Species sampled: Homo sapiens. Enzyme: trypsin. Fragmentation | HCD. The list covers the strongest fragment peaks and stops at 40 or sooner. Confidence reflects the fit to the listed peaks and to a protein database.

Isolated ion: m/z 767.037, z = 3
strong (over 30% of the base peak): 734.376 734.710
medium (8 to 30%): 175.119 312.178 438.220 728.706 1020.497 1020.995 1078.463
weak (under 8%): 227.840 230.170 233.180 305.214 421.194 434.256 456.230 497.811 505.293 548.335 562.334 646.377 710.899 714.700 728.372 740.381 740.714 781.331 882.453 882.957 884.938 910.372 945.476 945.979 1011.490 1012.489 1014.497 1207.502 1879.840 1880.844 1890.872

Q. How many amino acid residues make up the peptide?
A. 17 residues long.

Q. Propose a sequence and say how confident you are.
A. (tmtpro)-EAGK(tmtpro)EPAEGGGGDGS(ph)HR (99%)

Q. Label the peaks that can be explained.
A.
| m/z | ion |
|---|---|
| 734.710 | precursor-H3PO4+++ M+1 |
| 734.376 | precursor-H3PO4+++ |
| 438.220 | y4-H3PO4 |
| 175.119 | y1 |
| 1078.463 | y12-H3PO4 |
| 312.178 | y2 |
| 781.331 | y9-H3PO4 |
| 882.957 | b13++ M+1 |
| 562.334 | b5++ |
| 434.256 | b1 |
| 882.453 | b13++ |
| 945.979 | b15-H3PO4++ M+1 |
| 710.899 | b8++ |
| 910.372 | y10-H3PO4 |
| 305.214 | intact tag |
| 646.377 | b7++ |
| 945.476 | b15-H3PO4++ |
| 1207.502 | y13-H3PO4 |
| 497.811 | b4++ |
| 505.293 | b2 |

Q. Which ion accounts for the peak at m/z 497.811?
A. m/z 497.811 = b4++; the first 4 residues (EAGK), charge 2+.